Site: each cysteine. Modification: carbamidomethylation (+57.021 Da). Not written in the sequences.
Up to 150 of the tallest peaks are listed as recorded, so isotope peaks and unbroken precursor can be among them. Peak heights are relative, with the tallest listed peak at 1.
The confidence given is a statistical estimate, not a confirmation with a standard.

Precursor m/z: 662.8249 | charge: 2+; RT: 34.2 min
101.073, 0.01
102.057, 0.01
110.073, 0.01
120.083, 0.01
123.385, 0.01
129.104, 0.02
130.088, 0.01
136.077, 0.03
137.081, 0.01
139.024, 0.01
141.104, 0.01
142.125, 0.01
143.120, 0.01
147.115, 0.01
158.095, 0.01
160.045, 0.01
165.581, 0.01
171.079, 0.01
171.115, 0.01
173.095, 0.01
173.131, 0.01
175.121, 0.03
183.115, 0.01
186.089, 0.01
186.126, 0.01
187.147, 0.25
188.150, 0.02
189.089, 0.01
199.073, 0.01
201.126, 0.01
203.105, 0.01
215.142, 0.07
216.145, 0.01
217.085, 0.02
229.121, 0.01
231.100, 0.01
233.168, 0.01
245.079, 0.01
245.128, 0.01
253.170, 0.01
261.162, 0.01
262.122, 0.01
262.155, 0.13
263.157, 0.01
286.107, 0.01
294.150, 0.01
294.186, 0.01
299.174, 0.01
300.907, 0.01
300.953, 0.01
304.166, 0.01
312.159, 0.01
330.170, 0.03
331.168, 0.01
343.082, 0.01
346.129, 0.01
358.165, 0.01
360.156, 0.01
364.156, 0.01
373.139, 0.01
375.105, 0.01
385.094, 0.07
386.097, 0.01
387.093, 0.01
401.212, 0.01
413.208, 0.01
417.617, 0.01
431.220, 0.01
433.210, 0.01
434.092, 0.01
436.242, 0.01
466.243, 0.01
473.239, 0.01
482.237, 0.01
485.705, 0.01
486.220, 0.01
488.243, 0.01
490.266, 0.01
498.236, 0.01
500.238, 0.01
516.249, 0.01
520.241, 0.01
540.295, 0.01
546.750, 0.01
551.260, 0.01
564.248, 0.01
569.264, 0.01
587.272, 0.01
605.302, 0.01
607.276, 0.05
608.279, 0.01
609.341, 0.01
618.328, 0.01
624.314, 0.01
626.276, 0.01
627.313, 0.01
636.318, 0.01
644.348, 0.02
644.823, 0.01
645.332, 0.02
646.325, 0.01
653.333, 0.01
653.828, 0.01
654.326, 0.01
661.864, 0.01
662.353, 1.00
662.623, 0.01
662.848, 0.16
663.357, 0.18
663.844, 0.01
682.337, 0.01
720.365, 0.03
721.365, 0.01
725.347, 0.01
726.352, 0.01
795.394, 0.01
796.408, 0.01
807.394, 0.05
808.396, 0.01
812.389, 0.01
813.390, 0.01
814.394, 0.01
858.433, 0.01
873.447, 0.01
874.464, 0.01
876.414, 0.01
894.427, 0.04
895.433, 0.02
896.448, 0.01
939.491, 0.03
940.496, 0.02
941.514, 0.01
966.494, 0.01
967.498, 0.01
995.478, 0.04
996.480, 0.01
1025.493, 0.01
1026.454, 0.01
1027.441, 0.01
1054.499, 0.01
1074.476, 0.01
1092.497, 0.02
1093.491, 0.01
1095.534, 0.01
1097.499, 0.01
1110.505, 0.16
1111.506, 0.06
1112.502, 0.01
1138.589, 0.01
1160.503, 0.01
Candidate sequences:
1) TIDTSSISSEER [99%]
Modified residues: none
Molecular formula: C52H89N15O25
Monoisotopic mass: 1323.6154 Da
Error: +15.0 ppm
Intensity explained: 33%
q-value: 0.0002
Species: Carnobacterium maltaromaticum
Observed mass: 1323.635 Da
Order taken from the database: T1-I2
Explained peaks:
* 175.121 = y1
* 304.166 = y2
* 433.210 = y3
* 520.241 = y4
* 607.276 = y5
* 720.365 = y6
* 807.394 = y7
* 894.427 = y8
* 995.478 = y9
* 1110.505 = y10
* 215.142 = b2
* 330.170 = b3
* 431.220 = b4
* 158.095 = y1-17
* 876.414 = y8-18
* 1092.497 = y10-18
* 546.750 = y10-18^2+
* 312.159 = b3-18
* 413.208 = b4-18
* 500.238 = b5-18
* 587.272 = b6-18
* 187.147 = a2
* 171.079 = int. TS-18
* 173.131 = int. SI-28
* 183.115 = int. SI-18
* 189.089 = int. TS
* 199.073 = int. DT-18
* 201.126 = int. SI
* 217.085 = int. DT
* 229.121 = int. ID
* 346.129 = int. SEE
* 102.057 = Imm-E
* 188.150 = a2 isotope
* 216.145 = b2 isotope
* 608.279 = y5 isotope
* 721.365 = y6 isotope
* 808.396 = y7 isotope
* 895.433 = y8 isotope
* 996.480 = y9 isotope
* 1093.491 = y10-18 isotope
* 1111.506 = y10 isotope
* 1112.502 = y10 2nd isotope

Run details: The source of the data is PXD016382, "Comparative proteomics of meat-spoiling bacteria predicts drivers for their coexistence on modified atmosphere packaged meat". Sample details: material: bacterial cells; medium: meat simulation medium; time: exponential growth phase. The protease here was trypsin. For these measurements the instrument was Q Exactive HF-X and fragmentation was done by HCD.